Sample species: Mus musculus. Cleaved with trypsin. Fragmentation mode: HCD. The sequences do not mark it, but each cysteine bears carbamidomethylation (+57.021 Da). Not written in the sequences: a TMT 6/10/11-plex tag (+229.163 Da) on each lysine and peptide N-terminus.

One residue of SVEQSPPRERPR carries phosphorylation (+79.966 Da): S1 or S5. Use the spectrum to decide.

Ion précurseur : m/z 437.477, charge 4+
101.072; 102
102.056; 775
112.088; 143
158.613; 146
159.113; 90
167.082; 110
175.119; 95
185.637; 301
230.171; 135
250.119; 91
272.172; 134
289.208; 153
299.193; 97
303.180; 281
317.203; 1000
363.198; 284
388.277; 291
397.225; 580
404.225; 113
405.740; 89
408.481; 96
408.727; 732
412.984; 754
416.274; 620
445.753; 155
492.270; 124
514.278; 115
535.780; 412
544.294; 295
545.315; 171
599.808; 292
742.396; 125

The site is S5, that is, SVEQS[+79.9663]PPRERPR. The modification must be on S5, not on S1, to fit b1 at 317.203, b2 at 416.274 and b3 at 545.315.

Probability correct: 0.99
Marked peaks: {"y1": 175.119, "y2": 272.172, "y6 2+": 405.740, "y7 3+": 303.180, "b1": 317.203, "b2": 416.274, "b3": 545.315, "y6-NH3 2+": 397.225, "y7-NH3 2+": 445.753, "b5-H3PO4": 742.396, "a1": 289.208, "a2": 388.277, "precursor-H3PO4 4+": 412.984, "immonium Q": 101.072, "immonium E": 102.056, "immonium R-NH3": 112.088, "intact tag": 230.171}